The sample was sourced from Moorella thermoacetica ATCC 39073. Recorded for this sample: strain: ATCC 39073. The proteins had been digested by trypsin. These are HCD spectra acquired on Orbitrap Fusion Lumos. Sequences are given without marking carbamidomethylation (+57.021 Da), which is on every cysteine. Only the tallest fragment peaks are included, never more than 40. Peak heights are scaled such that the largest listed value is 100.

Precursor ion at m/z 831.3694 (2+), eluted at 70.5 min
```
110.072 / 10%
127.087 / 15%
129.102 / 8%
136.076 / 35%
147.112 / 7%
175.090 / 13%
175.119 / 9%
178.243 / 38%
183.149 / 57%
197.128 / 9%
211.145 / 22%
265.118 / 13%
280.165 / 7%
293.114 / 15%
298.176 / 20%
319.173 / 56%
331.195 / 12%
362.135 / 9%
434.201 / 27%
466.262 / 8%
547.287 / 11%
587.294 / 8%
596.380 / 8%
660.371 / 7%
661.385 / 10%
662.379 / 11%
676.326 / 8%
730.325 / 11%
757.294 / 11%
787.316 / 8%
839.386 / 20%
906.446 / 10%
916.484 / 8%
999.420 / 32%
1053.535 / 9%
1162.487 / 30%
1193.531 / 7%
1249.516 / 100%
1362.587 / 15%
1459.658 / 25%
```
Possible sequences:
1) AMPISYCYEIN[+0.9840]GSR, probability 99%
PTMs: deamidation on N11 | Chemical formula: C71H108N18O24S2 | Theoretical neutral mass: 1660.7225 Da | Mass error: +1.0 ppm | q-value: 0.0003 | Observed mass: 1660.724 Da
Peak identities:
  175.119 y1+
  319.173 y3+
  434.201 y4+
  547.287 y5+
  676.326 y6+
  839.386 y7+
  999.420 y8+
  1162.487 y9+
  1249.516 y10+
  1362.587 y11+
  1459.658 y12+
  730.325 y12++
  175.090 a2+
  183.149 internal-PI-CO
  211.145 internal-PI
  265.118 internal-YE-CO
  280.165 internal-PIS-H2O
  293.114 internal-YE
  298.176 internal-PIS
  136.076 imm Y